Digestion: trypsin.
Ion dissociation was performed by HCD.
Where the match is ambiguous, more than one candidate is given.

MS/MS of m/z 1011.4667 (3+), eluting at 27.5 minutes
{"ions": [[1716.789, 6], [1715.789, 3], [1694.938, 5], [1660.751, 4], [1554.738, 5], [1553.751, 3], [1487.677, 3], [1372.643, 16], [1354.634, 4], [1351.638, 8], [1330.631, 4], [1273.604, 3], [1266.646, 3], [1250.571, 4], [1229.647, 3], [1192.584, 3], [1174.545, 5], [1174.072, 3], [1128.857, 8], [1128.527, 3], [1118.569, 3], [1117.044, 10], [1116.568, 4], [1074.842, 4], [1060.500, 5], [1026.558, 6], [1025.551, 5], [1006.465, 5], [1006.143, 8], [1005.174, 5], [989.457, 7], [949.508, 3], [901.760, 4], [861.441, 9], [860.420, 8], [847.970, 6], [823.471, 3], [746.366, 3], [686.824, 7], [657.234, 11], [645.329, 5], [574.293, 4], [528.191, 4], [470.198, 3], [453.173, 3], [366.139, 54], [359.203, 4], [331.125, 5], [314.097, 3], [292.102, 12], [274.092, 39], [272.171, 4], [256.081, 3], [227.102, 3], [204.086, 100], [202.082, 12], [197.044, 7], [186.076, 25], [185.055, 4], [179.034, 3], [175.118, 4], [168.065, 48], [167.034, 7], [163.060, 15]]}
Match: SNEPSGNNPPTHLSLDPTNAENTASQSPR (0.99)
Chemical formula: C123H194N40O50
Mass error: -2.8 ppm
Share of listed intensity explained: 21%
Bond coverage: 15 of 28
Order not fixed by the main ion series: S1-N2, P4-N7, P9-L15, P17-T18, N22-T23, S25-Q26
Matched peaks: 175.118: y(1); 185.055: b(2)-NH3; 202.082: b(2); 272.171: y(2); 314.097: b(3)-NH3; 331.125: b(3); 359.203: y(3); 470.198: int(PSGNN); 574.293: y(5); 645.329: y(6); 686.824: y(13) 2+; 860.420: y(8); 989.457: y(9); 1060.500: y(10); 1117.044: y(21) 2+; 1174.072: y(22) 2+; 1174.545: y(11); 1351.638: y(26) 2+; 1354.634: y(13)-H2O; 1372.643: y(13); 1487.677: y(14); 1660.751: b(16)